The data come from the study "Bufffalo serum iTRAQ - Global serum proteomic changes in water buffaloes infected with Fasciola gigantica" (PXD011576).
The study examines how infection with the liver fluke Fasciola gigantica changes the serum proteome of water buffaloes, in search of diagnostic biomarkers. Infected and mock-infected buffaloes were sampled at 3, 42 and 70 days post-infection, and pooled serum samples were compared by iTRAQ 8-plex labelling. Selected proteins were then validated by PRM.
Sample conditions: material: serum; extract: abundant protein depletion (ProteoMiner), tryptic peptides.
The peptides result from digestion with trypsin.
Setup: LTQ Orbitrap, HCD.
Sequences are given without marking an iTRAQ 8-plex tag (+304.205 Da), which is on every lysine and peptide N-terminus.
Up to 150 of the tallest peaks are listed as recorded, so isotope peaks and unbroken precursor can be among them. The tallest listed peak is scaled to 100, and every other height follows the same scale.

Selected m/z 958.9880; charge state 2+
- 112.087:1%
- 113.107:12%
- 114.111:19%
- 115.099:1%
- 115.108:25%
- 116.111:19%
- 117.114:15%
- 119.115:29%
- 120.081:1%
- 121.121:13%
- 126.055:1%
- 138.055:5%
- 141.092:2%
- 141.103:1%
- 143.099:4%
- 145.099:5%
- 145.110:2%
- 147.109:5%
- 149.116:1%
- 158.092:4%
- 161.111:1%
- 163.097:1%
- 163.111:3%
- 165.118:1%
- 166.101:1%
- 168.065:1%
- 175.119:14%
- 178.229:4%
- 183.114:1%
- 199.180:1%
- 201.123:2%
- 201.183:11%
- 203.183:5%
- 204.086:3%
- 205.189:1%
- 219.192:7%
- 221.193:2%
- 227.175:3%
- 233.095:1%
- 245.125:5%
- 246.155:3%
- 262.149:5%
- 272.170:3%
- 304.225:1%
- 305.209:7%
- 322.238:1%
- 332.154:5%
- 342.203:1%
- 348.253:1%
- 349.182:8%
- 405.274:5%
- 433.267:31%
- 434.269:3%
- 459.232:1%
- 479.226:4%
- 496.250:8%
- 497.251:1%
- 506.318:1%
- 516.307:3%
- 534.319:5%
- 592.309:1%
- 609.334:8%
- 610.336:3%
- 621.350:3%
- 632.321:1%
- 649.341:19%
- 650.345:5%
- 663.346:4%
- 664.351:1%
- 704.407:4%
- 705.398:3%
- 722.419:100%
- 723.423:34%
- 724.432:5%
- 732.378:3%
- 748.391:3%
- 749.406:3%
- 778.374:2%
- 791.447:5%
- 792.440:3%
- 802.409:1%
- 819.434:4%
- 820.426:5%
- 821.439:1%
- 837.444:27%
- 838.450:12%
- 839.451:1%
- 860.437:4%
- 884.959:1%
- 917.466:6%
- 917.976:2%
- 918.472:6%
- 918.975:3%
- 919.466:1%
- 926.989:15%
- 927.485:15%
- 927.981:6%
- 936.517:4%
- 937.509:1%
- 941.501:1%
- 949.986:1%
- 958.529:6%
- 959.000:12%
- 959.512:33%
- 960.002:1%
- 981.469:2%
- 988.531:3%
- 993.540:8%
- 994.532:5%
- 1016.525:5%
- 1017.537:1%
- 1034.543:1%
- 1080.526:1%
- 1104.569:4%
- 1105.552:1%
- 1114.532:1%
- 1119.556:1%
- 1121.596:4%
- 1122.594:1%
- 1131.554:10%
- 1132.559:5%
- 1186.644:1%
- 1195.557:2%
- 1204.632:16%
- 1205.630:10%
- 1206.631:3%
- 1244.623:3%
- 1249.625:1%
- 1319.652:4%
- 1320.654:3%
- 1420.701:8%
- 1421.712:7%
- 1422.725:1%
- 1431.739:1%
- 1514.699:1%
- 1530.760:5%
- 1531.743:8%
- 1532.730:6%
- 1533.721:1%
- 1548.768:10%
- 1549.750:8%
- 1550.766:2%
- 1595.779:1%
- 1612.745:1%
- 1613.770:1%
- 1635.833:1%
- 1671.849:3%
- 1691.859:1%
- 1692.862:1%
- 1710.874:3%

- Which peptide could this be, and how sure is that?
  QTDM[Oxidation]QGVN[Deamidated]LLFSSR
Assignment confidence: 0.99

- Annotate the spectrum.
  112.087 = R-17 immonium, 113.107 = reporter ion, 114.111 = reporter ion, 115.108 = reporter ion, 116.111 = reporter ion, 117.114 = reporter ion, 119.115 = reporter ion, 121.121 = reporter ion, 158.092 = y1-17, 175.119 = y1, 199.180 = int(LL-28), 227.175 = int(LL), 245.125 = y2-17, 262.149 = y2, 305.209 = intact tag, 332.154 = y3-17, 342.203 = int(N[Deamidated]LL), 349.182 = y3, 405.274 = a1, 433.267 = b1, 434.269 = b1 13C, 479.226 = y4-17, 496.250 = y4, 497.251 = y4 13C, 506.318 = a2, 516.307 = b2-18, 534.319 = b2, 592.309 = y5-17, 609.334 = y5, 610.336 = y5 13C, 621.350 = a3, 632.321 = b3-17, 649.341 = b3, 650.345 = b3 13C, 704.407 = y6-18, 705.398 = y6-17, 722.419 = y6, 723.423 = y6 13C, 724.432 = y6 13C2, 732.378 = b4-64, 778.374 = b4-18, 819.434 = y7-18, 820.426 = y7-17, 837.444 = y7, 838.450 = y7 13C, 839.451 = y7 13C2, 860.437 = b5-64, 917.466 = b6-64, 918.472 = b6-64 13C, 926.989 = p-64(2+), 927.485 = p-64(2+) 13C, 927.981 = p-64(2+) 13C2, 936.517 = y8, 949.986 = p-18(2+), 981.469 = b6, 993.540 = y9, 1016.525 = b7-64, 1017.537 = b7-64 13C, 1080.526 = b7, 1104.569 = y10-17, 1121.596 = y10, 1122.594 = y10 13C, 1131.554 = b8-64, 1132.559 = b8-64 13C, 1195.557 = b8, 1204.632 = y11-64, 1205.630 = y11-64 13C, 1206.631 = y11-64 13C2, 1319.652 = y12-64, 1320.654 = y12-64 13C, 1420.701 = y13-64, 1421.712 = y13-64 13C, 1422.725 = y13-64 13C2

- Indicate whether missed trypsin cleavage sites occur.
  Missed cleavages: none.

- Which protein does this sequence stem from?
  Complement C4 (C4, P01030), residues 123 to 136; it is shared, with other genes numbering 1.